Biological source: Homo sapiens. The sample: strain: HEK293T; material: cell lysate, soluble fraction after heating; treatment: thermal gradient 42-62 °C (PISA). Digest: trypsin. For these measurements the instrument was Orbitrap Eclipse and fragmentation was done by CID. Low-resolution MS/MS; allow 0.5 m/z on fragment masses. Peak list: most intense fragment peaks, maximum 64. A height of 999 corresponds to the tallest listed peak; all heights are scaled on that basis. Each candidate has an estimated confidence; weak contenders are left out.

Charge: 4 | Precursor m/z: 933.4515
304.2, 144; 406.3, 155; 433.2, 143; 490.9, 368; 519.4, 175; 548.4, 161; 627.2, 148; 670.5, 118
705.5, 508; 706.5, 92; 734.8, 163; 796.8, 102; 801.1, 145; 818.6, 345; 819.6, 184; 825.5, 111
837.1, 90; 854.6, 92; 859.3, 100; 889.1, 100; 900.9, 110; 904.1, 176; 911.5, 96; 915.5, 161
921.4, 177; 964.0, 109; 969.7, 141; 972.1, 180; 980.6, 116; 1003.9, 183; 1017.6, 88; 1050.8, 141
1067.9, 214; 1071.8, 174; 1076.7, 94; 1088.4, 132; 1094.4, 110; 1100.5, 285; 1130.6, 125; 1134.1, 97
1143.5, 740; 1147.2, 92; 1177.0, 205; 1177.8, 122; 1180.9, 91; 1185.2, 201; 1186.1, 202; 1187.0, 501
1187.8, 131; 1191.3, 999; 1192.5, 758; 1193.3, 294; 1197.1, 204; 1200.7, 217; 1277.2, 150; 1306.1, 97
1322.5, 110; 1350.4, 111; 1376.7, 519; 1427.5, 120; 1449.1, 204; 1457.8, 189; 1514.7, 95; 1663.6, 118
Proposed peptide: (+304.21)-TLGEIPTYGLAGNREEQEELMDFERDEER (99%)
Mods: a TMTpro tag on the N-terminus | Molecular formula: C152[13C]7H249N41[15N]2O58S | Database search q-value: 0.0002 | Protein match: U4/U6.U5 tri-snRNP-associated protein 1 (SART1, O43290) | Residues: 562-590 | Observed mass: 3729.777 Da | Order not fixed by the main ion series: G3-E4, T7-L10, A11-Q17, L20-D22, F23-E24, E28-R29
Fragment matches: 1191.3 -> y19(2+), 1143.5 -> b27(3+), 705.5 -> b4, 490.9 -> y7(2+), 818.6 -> b5, 1100.5 -> b26(3+), 1067.9 -> b17(2+), 1197.1 -> b19(2+), 819.6 -> b5+i, 972.1 -> y24(3+), 519.4 -> b2, 1071.8 -> y27(3+), 915.5 -> b6, 548.4 -> y4, 406.3 -> b1, 304.2 -> y2, 433.2 -> y3, 1663.6 -> y28(2+), 670.5 -> y10(2+), 980.6 -> y7, 1514.7 -> b24(2+), 1147.2 -> y18-18(2+), 706.5 -> b4+i